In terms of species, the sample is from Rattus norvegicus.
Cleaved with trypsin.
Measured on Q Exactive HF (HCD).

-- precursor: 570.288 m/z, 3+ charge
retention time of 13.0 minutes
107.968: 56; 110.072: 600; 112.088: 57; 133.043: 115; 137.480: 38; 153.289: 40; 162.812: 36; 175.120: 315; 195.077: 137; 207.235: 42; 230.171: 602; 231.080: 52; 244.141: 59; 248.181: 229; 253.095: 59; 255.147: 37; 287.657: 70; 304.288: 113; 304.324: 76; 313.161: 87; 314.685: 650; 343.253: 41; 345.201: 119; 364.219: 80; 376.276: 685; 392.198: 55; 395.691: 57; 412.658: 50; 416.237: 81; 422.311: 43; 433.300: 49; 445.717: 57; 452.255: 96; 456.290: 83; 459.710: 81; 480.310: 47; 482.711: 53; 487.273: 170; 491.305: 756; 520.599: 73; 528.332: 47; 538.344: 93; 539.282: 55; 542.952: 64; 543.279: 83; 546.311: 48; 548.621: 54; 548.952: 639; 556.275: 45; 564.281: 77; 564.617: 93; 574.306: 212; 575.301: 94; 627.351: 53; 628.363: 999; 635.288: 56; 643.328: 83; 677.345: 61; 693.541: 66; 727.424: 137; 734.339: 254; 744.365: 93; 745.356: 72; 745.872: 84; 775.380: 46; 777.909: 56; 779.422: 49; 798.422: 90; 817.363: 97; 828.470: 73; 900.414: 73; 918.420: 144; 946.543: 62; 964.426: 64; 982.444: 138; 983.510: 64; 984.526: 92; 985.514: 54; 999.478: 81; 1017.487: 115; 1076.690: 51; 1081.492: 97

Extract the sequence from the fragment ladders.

In neutral form, the 3+ precursor at m/z 570.288 has a mass of 1707.842 Da.

y ions: C-terminus first, starting mass water plus a proton (19.018):
y1 376.276: +357.258 = K(+229.16)
y2 491.305: +115.029 = D
y3 628.363: +137.058 = H
y4 727.424: +99.061 = V
y5 828.470: +101.046 = T
Step from the final y ion to the whole peptide (MH+): 880.38 = a gap of unknown composition

b series (read from the N-terminus; start 1.007, a proton):
b1 345.201: +344.194 = D with the terminal +229.16
b2 416.237: +71.036 = A
b3 487.273: +71.036 = A
b4 574.306: +87.033 = S
b5 734.339: +160.033 = C(+57.02)
b(n) 1081.492: +347.153 = a gap of unknown composition
MH+ minus water minus the last b ion: 609.35 = a gap of unknown composition

Across the two ladders, b 734.339 to the complement of y 828.470: 147.05 = M(+15.99)

So the match is (tmt)-DAASC(cam)M(ox)TVHDK(tmt), and its mass works out to 1707.833 Da.

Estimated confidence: secure
Explained peaks: 628.363 = y3; 491.305 = y2; 376.276 = y1; 314.685 = y3^2; 548.952 = parent-64^3; 230.171 = tag ion; 110.072 = immonium H; 734.339 = b5; 574.306 = b4; 487.273 = b3; 918.420 = b7-64; 727.424 = y4; 345.201 = b1; 1017.487 = b8-64; 133.043 = immonium C(cam); 1081.492 = b8; 564.617 = parent-17^3; 416.237 = b2; 364.219 = y4^2; 564.281 = parent-18^3; 828.470 = y5; 253.095 = int. HD; 546.311 = a4